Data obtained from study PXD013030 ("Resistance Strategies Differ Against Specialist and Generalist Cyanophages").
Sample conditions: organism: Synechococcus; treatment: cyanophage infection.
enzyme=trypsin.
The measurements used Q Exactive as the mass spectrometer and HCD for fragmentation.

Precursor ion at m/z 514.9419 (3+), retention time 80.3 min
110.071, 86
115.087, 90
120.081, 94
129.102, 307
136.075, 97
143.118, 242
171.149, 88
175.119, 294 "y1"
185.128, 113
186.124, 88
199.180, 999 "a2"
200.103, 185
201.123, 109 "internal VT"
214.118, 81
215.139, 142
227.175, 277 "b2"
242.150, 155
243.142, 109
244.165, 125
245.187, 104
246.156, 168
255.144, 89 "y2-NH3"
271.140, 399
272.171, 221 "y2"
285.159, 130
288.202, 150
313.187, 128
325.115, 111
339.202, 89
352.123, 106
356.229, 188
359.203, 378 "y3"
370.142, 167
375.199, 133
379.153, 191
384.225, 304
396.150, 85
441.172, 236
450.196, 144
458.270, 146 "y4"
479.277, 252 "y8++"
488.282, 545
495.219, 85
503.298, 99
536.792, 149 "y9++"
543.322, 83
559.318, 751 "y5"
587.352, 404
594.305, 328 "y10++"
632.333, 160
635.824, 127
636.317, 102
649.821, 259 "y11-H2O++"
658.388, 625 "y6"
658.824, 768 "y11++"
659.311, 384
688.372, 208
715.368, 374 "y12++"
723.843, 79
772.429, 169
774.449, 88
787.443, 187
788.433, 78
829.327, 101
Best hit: LLEDDNK(+57.02)VTVSPR (70%); alternatively another sequence or form (30%)
Neutral mass: 1541.804 Da